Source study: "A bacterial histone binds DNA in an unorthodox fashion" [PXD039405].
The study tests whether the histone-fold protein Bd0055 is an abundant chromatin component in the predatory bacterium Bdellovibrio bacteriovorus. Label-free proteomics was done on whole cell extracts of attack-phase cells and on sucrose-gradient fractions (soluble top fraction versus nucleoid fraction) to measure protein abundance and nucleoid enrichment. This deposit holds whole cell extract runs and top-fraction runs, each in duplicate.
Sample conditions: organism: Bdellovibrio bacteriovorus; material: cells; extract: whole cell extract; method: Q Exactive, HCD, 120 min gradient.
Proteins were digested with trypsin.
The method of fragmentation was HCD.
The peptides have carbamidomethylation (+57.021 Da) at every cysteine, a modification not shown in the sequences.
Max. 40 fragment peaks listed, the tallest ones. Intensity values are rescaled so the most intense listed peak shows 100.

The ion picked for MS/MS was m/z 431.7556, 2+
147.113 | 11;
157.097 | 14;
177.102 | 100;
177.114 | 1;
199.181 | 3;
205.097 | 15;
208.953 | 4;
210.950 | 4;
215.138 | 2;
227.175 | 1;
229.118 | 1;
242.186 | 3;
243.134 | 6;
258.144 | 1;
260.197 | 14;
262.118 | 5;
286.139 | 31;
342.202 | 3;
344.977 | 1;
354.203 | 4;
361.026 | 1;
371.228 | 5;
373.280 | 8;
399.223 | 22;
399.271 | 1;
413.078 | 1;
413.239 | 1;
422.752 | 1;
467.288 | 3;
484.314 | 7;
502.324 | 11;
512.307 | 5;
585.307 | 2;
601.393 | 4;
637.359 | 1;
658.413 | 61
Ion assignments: 147.11 y1+, 260.20 y2+, 373.28 y3+, 502.32 y4+, 601.39 y5+, 658.41 y6+, 205.10 b2+, 262.12 b3+, 242.19 y2-H2O+, 484.31 y4-H2O+, 585.31 b6-H2O+, 177.10 a2+, 422.75 prec-H2O++, 157.10 int GV, 199.18 int LL-CO, 215.14 int EL-CO, 227.18 int LL, 229.12 int VE, 243.13 int EL, 286.14 int GVE, 342.20 int VEL, 399.22 int GVEL
Ranking:
#1 GFGVELLK (prob. 0.99)
PTMs: none | Theoretical neutral mass: 861.4960 Da | Matched intensity: 90% | Bonds covered: 6 of 7 | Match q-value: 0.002 | Stretches of unproven order: G1-F2